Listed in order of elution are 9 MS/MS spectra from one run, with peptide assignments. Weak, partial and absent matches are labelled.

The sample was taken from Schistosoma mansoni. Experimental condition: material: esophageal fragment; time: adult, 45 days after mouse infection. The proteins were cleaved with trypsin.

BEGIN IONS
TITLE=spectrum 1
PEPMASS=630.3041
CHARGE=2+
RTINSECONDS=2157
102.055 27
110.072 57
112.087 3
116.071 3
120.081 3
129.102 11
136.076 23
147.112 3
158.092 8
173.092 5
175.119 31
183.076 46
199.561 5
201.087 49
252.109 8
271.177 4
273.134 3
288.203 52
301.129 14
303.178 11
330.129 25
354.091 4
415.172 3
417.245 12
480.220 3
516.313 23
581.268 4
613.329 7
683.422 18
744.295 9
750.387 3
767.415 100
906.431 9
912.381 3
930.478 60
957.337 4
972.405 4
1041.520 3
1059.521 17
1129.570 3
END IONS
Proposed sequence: [+42.0106]-SAEYHNVELR [almost certain]
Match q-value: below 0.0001
Measured neutral mass: 1258.594 Da
Ion assignments: a1 (102.055), immonium H (110.072), immonium R-17 (112.087), immonium Y (136.076), y1-17 (158.092), a2 (173.092), y1 (175.119), b2-18 (183.076), b2 (201.087), internal HN (252.109), y2-17 (271.177), internal YH-28 (273.134), y2 (288.203), internal YH (301.129), b3 (330.129), internal YHN (415.172), y3 (417.245), internal HNVE (480.220), y4 (516.313), y5-17 (613.329), b6 (744.295), y6-17 (750.387), y6 (767.415), y7 (930.478), b8 (972.405), y8-18 (1041.520), y8 (1059.521)

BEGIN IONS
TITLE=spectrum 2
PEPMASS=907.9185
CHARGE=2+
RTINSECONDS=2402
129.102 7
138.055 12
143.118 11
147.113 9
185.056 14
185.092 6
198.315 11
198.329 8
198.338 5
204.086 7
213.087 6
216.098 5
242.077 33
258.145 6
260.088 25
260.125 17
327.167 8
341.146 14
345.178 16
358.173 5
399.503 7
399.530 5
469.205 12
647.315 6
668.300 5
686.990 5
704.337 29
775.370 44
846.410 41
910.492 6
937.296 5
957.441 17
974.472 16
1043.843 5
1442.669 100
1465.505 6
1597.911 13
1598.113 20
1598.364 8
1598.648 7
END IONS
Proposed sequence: DSGIPDQQQAAGGWQEK [almost certain]
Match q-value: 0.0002
Measured neutral mass: 1813.822 Da
Ion assignments: y1-18 (129.102), y1 (147.113), b2-18 (185.056), internal PD-28 (185.092), internal PD (213.087), b3-18 (242.077), y2-18 (258.145), b3 (260.088), internal PDQ (341.146), internal PDQQ (469.205), y5 (647.315), internal PDQQQA (668.300), y6 (704.337), y7 (775.370), y8 (846.410), y9-17 (957.441), y9 (974.472), y13 (1442.669)

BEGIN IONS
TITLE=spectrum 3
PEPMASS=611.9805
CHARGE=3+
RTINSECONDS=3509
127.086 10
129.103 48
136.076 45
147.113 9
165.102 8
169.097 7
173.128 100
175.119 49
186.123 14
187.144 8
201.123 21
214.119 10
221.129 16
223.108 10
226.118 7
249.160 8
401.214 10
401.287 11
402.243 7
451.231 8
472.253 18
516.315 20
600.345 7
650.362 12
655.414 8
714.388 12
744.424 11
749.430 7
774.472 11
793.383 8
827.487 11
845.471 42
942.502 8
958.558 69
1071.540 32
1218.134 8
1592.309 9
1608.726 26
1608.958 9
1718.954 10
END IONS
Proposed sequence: VNFTGMLEDLNKAPER [highly likely]
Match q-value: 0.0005
Measured neutral mass: 1832.920 Da
Ion assignments: y1 (175.119), a2 (186.123), b2 (214.119), y3 (401.214), y4 (472.253), y5 (600.345), y6 (714.388), y8 (942.502), y9 (1071.540)

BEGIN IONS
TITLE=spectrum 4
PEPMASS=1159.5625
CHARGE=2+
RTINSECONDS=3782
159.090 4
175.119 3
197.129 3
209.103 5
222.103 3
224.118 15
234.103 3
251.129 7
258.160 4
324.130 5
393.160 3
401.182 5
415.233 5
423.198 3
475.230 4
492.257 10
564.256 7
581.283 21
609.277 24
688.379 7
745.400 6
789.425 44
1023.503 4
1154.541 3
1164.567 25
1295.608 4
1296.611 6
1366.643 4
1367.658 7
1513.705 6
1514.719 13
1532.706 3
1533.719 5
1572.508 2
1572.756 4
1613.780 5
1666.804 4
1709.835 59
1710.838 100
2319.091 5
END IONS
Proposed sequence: WVDAHPVFAMPYDTPVPGYR [almost certain]
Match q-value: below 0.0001
Measured neutral mass: 2317.110 Da
Ion assignments: immonium W (159.090), y1 (175.119), internal PV (197.129), internal AH (209.103), a2 (258.160), internal DAH (324.130), b3 (401.182), internal PVFA (415.233), internal VDAH (423.198), y4-17 (475.230), y4 (492.257), a5 (581.283), b5 (609.277), y6 (688.379), y7 (789.425), b9 (1023.503), b10 (1154.541), y10 (1164.567), y11 (1295.608), y11 13C (1296.611), y12 (1366.643), y13 (1513.705), y15 (1709.835), y15 13C (1710.838)

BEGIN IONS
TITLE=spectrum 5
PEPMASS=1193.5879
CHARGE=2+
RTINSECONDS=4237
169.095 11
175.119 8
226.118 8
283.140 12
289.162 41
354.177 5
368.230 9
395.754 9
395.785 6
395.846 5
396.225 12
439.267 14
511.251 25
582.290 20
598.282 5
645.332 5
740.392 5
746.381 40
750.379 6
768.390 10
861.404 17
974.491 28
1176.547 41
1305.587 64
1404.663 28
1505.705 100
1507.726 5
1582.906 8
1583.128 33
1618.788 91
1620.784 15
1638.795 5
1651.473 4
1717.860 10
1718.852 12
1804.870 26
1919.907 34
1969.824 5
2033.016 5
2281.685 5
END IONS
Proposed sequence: APAGGIDSVLTVESDIDTQLDNR [almost certain]
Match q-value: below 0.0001
Measured neutral mass: 2385.161 Da
Ion assignments: b2 (169.095), y1 (175.119), internal PAG (226.118), internal PAGG (283.140), y2 (289.162), b5 (354.177), internal PAGGI (396.225), internal PAGGID (511.251), b7 (582.290), y5 (645.332), a9 (740.392), y6 (746.381), b9-18 (750.379), b9 (768.390), y7 (861.404), y8 (974.491), y10 (1176.547), y11 (1305.587), y12 (1404.663), y13 (1505.705), y14 (1618.788), y15 (1717.860), y15 13C (1718.852), y16 (1804.870), y17 (1919.907), y18 (2033.016)

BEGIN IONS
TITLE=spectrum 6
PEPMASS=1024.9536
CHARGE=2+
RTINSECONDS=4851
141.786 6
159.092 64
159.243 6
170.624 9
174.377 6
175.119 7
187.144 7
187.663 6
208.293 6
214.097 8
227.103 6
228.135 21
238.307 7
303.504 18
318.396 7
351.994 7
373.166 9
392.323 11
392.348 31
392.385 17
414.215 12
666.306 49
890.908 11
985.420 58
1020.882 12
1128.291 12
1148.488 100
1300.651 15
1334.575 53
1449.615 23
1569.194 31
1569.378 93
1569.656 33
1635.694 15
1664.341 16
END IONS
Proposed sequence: INWWDSVYGFDMSC[+57.0215]IR [almost certain]
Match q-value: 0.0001
Measured neutral mass: 2047.893 Da
Ion assignments: immonium W (159.092), y1 (175.119), b2 (228.135), internal WW (373.166), b3 (414.215), y5 (666.306), y8 (985.420), y9 (1148.488), y11 (1334.575), y12 (1449.615), y13 (1635.694)

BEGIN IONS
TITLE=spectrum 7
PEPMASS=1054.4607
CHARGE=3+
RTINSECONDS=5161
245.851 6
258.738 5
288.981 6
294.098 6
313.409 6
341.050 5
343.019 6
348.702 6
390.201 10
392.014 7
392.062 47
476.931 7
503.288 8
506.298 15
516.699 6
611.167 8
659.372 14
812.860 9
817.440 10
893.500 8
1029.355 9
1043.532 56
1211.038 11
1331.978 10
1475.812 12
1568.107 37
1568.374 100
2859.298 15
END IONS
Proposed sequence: MM[+15.9949]GC[+57.0215]DPEETILNAFAC[+57.0215]FDPEGTGVINEK [about even]; alternatively M[+15.9949]MGC[+57.0215]DPEETILNAFAC[+57.0215]FDPEGTGVINEK [less likely]
Localization is not certain.
Measured neutral mass: 3160.360 Da
Ion assignments, assuming the first: y3 (390.201), y4 (503.288), b5 (611.167), y6 (659.372), y8 (817.440), y10 (1043.532)

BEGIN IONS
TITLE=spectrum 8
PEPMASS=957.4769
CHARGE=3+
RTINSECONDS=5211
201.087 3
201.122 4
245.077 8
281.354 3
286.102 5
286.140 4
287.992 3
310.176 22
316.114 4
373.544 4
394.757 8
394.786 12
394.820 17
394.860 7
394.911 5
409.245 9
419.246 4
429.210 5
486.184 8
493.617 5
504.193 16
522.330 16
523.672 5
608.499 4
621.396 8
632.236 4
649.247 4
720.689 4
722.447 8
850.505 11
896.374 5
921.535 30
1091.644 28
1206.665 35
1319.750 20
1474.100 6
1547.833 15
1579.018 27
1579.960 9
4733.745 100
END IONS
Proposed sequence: STDEAYIDLSNNPMIDGLAQTVLVYK [highly likely]
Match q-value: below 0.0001
Measured neutral mass: 2869.409 Da
Ion assignments: internal EA (201.087), internal LS (201.122), internal DE (245.077), b3-18 (286.102), internal IDG (286.140), y2 (310.176), internal DEA (316.114), y3 (409.245), internal LSNN (429.210), b5-18 (486.184), b5 (504.193), y4 (522.330), y5 (621.396), b6-18 (649.247), y6 (722.447), y7 (850.505), y8 (921.535), y10 (1091.644), y11 (1206.665), y12 (1319.750), y14 (1547.833)

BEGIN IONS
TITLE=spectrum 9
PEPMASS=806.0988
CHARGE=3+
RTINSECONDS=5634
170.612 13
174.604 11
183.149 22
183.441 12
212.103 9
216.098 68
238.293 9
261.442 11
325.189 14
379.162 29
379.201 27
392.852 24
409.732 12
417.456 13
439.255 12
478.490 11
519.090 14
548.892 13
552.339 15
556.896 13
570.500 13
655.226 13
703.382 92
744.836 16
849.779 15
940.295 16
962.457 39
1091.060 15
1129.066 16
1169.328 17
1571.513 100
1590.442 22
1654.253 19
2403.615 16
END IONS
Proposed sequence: TNYLPIVELLLNAGSDPNIMTK [about even]
Measured neutral mass: 2415.275 Da
Ion assignments: b2 (216.098), internal PNI (325.189), b3 (379.162), y3 (379.201), internal PIVE (439.255), internal PIVEL (552.339), y6 (703.382), y9 (962.457)